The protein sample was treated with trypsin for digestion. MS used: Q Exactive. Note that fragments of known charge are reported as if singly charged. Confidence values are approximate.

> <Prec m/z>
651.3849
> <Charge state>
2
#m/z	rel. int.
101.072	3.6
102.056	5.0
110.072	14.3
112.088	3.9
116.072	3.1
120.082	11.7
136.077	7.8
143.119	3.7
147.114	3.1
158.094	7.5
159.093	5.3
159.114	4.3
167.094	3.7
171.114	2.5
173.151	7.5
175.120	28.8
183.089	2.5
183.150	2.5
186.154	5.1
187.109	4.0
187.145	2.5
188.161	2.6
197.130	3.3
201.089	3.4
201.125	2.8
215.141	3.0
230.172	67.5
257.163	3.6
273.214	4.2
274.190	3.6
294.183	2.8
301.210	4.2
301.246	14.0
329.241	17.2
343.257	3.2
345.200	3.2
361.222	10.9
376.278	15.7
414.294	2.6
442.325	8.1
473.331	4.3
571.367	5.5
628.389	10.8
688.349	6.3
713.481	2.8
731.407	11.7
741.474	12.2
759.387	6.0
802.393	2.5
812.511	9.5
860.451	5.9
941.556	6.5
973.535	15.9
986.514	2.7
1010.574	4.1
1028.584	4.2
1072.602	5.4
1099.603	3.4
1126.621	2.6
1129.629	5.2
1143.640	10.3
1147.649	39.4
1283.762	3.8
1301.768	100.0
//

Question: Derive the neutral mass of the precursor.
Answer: A neutral mass of 1300.755 Da follows from (m/z − 1.00728) × 2.

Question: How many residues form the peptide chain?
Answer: It contains 10 residues.

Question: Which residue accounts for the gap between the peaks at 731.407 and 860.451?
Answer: Observed difference: 129.044. Matching residue: glutamate (E). Residue mass: 129.043.

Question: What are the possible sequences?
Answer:
1. [TMT6plex]-VLEGLAESVR (0.99)

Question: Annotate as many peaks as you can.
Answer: 1301.77: p, 230.17: tag ion, 175.12: y1, 329.24: b1, 973.54: y9, 301.25: a1, 741.47: b5, 731.41: y7, 361.22: y3, 628.39: b4, 812.51: b6, 442.33: b2, 158.09: y1-NH3, 941.56: b7, 860.45: y8, 571.37: b3, 102.06: imm. E, 1028.58: b8, 1010.57: b8-H2O, 112.09: imm. R-NH3, 274.19: y2, 257.16: y2-NH3, 713.48: a5

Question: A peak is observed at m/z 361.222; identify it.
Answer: What appears at m/z 361.222 is y3, namely the last 3 residues (SVR), charge 1+.

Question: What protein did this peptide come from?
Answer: Phospho-2-dehydro-3-deoxyheptonate aldolase (aroG, A0AAE5ZC10), residues 341 to 350 (not unique: other genes encoding it, 1).

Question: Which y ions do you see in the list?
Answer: y1, y2, y3, y7, y8 and y9.